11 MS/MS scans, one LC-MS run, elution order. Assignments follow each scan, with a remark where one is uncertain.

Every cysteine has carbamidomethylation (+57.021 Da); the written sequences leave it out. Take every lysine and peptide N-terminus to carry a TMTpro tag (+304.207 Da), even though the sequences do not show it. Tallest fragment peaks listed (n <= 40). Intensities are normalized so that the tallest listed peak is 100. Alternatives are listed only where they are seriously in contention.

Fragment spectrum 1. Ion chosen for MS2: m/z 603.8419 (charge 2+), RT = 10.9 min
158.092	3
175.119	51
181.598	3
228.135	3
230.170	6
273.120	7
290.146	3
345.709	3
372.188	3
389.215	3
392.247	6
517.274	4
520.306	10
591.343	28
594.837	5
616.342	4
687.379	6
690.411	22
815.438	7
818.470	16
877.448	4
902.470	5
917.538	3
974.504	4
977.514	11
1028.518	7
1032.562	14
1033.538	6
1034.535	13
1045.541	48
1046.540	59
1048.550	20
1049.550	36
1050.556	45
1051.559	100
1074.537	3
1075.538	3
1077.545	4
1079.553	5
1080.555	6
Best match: SQAVQVDR, 99%
Assigned peaks: y1-NH3 (158.092) | y1 (175.119) | y2-NH3 (273.120) | y2 (290.146) | y3-NH3 (372.188) | y3 (389.215) | b1 (392.247) | y4 (517.274) | b2 (520.306) | b3 (591.343) | precursor-H2O^2 (594.837) | y5 (616.342) | y6 (687.379) | b4 (690.411) | y7 (815.438) | b5 (818.470) | b6 (917.538) | b7 (1032.562)

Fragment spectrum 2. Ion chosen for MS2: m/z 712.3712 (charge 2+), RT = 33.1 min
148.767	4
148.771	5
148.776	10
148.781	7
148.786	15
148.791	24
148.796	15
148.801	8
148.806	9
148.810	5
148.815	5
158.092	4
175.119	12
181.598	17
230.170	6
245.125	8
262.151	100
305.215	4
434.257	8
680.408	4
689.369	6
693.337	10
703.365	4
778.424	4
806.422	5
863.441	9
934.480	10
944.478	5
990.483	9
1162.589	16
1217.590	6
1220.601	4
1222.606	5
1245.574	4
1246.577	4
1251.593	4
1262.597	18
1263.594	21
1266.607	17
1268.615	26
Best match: EGSS(fo)IGAIDSR, 45%; else EGS(fo)SIGAIDSR, 45%
Localization is not certain.
Assigned peaks for the first candidate: y1-NH3 (158.092) | y1 (175.119) | y2-NH3 (245.125) | y2 (262.151) | intact tag (305.215) | b1 (434.257) | b4 (693.337) | precursor-H2O^2 (703.365) | a5 (778.424) | b5 (806.422) | b6 (863.441) | b7 (934.480) | y10 (990.483) | b9 (1162.589)

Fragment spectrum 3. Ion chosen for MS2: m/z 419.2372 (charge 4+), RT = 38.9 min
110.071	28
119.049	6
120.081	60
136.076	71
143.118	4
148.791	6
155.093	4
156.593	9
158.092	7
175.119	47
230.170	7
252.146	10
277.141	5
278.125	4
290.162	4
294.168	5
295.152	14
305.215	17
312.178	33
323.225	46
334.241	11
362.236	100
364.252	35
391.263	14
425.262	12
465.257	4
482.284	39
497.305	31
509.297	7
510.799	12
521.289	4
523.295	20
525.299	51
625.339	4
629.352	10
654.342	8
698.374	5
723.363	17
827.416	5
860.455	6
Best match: AFAEQSPLTLHR, 45%
Assigned peaks: imm H (110.071) | imm F (120.081) | y2^2 (156.593) | y1-NH3 (158.092) | y1 (175.119) | y2-H2O (294.168) | y2-NH3 (295.152) | intact tag (305.215) | y2 (312.178) | y3 (425.262) | y4-NH3 (509.297)

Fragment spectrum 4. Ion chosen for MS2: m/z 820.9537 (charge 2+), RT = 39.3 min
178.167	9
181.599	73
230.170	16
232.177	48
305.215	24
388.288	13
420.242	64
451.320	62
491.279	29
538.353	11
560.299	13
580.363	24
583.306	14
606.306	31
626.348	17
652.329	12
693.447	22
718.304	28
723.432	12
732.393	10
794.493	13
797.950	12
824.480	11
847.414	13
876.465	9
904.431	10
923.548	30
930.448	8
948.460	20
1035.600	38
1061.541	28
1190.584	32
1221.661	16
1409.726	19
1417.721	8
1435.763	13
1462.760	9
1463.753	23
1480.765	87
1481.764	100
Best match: DAS(fo)PGSTLEK, 85%
Assigned peaks: intact tag (305.215) | b1 (420.242) | y1 (451.320) | b2 (491.279) | y2 (580.363) | b3 (606.306) | y3 (693.447) | y4 (794.493) | b6 (847.414) | b7-H2O (930.448) | b7 (948.460) | y7 (1035.600) | b8 (1061.541) | b9 (1190.584) | y9 (1221.661)

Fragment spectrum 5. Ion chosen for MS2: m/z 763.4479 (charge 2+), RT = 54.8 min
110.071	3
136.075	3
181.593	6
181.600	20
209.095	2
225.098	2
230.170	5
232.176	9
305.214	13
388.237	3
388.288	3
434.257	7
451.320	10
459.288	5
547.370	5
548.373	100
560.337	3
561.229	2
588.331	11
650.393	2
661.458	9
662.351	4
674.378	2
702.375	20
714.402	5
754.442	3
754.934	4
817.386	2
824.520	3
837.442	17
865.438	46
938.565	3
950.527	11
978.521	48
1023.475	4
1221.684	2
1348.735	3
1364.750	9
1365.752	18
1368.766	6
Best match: PGENYLPK, 99%
Assigned peaks: imm Y (136.075) | intact tag (305.214) | y1 (451.320) | b2 (459.288) | y2 (548.373) | a3 (560.337) | b3 (588.331) | y3 (661.458) | a4 (674.378) | b4 (702.375) | precursor-H2O^2 (754.442) | precursor-NH3^2 (754.934) | y4 (824.520) | a5 (837.442) | b5 (865.438) | y5 (938.565) | a6 (950.527) | b6 (978.521)

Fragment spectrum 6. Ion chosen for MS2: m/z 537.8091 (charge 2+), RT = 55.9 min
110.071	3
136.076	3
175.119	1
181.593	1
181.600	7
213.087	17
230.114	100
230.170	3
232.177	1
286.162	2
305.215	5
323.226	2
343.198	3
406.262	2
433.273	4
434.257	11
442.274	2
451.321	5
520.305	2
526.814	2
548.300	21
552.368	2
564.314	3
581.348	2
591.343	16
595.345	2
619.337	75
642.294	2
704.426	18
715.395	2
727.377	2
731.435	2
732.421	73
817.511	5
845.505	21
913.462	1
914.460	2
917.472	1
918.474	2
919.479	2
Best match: ENALLPN, 98%
Assigned peaks: y2-NH3 (213.087) | y2 (230.114) | intact tag (305.215) | y3 (343.198) | a1 (406.262) | b1 (434.257) | a2 (520.305) | b2 (548.300) | a3 (591.343) | b3 (619.337) | a4 (704.426) | b4-NH3 (715.395) | b4 (732.421) | a5 (817.511) | b5 (845.505)

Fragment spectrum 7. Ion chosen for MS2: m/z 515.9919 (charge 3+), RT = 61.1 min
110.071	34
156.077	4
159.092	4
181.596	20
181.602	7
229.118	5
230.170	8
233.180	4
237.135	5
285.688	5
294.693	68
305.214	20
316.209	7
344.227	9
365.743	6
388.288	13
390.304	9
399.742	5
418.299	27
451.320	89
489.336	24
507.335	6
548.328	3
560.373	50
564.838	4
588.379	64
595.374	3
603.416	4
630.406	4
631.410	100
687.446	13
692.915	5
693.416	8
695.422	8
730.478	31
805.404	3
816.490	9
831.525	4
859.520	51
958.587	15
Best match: IAAAVEVHK, 99%
Assigned peaks: imm H (110.071) | int VE (229.118) | int VH (237.135) | y2^2 (294.693) | intact tag (305.214) | y3^2 (344.227) | a1 (390.304) | y4-H2O^2 (399.742) | b1 (418.299) | y1 (451.320) | b2 (489.336) | b8^2 (548.328) | b3 (560.373) | y8^2 (564.838) | y2 (588.379) | a4 (603.416) | b4 (631.410) | y3 (687.446) | b5 (730.478) | y4 (816.490) | a6 (831.525) | b6 (859.520) | b7 (958.587)

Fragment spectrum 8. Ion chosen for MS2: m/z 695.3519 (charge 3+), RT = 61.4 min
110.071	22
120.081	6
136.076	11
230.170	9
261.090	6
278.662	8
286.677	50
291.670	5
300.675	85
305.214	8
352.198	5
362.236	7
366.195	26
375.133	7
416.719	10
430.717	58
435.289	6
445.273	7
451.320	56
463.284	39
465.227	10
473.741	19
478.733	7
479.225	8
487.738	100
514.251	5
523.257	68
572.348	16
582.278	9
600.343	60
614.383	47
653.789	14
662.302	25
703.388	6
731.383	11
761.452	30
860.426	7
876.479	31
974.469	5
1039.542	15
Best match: GTHMENAYDFYK, 99%
Assigned peaks: imm H (110.071) | imm F (120.081) | imm Y (136.076) | int ME (261.090) | b3-H2O^2 (291.670) | b3^2 (300.675) | intact tag (305.214) | b1 (362.236) | b4^2 (366.195) | int MEN (375.133) | b5^2 (430.717) | a2 (435.289) | b2-H2O (445.273) | y1 (451.320) | b2 (463.284) | b6-H2O^2 (478.733) | b6-NH3^2 (479.225) | b6^2 (487.738) | b7-H2O^2 (514.251) | b7^2 (523.257) | a3 (572.348) | b3 (600.343) | y2 (614.383) | b9-NH3^2 (653.789) | b9^2 (662.302) | a4 (703.388) | b4 (731.383) | y3 (761.452) | b5 (860.426) | y4 (876.479) | b6 (974.469) | y5 (1039.542)

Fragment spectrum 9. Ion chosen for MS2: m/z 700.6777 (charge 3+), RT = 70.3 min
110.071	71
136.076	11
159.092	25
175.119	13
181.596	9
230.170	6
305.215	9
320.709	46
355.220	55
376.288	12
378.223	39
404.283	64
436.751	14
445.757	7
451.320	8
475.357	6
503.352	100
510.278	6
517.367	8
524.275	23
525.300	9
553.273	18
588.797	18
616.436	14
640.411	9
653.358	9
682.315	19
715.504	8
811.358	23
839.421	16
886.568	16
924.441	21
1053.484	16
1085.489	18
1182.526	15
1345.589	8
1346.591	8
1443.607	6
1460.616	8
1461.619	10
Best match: VVHS(fo)YEELEENYTR, 90%
Assigned peaks: imm H (110.071) | imm Y (136.076) | y1 (175.119) | intact tag (305.215) | b3^2 (320.709) | a1 (376.288) | b4^2 (378.223) | b1 (404.283) | a2 (475.357) | b2 (503.352) | b6^2 (524.275) | y4 (553.273) | b7^2 (588.797) | b3 (640.411) | y5 (682.315) | y6 (811.358) | y7 (924.441) | y8 (1053.484) | y9 (1182.526) | y10 (1345.589) | y10 13C (1346.591) | y11 (1460.616) | y11 13C (1461.619)

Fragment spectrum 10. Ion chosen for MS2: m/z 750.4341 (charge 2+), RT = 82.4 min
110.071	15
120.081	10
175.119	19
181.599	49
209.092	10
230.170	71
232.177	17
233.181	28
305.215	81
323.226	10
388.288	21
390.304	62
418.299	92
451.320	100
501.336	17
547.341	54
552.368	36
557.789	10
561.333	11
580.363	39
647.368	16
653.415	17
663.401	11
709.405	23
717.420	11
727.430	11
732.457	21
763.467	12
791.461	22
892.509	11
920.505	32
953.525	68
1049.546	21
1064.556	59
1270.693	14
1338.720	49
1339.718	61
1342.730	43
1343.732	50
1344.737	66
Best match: IT(fo)PFEEK, 90%
Assigned peaks: imm F (120.081) | intact tag (305.215) | a1 (390.304) | b1 (418.299) | y1 (451.320) | b2 (547.341) | y2 (580.363) | y3 (709.405) | a4 (763.467) | b4 (791.461) | a5 (892.509) | b5 (920.505) | y5 (953.525) | b6 (1049.546) | y6-H2O (1064.556)

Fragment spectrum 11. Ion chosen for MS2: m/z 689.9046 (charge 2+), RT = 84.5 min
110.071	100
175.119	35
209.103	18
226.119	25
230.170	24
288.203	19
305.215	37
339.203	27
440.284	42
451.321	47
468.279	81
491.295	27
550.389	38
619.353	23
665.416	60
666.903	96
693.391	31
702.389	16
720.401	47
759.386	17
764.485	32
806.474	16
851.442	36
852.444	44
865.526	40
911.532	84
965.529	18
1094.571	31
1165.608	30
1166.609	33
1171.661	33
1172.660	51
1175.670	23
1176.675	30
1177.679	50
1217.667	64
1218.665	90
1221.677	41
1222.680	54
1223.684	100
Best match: YPQLLS(fo)GIR, 85%
Assigned peaks: y1 (175.119) | y2 (288.203) | intact tag (305.215) | int PQL (339.203) | a1 (440.284) | b1 (468.279) | b3 (693.391) | b4 (806.474) | y8 (911.532)

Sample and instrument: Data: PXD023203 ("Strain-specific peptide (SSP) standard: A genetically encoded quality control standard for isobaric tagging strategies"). Source species: Mus musculus. Conditions of this sample: material: liver; mixed channels: liver from 8 mouse strains (129S1/SvImJ, A/J, C57BL/6J, CAST/EiJ, NOD/ShiLtJ, NZO/HlLtJ, PWK/PhJ, WSB/EiJ). Proteolytic enzyme: trypsin. Instrument: Orbitrap Eclipse; fragmentation: HCD.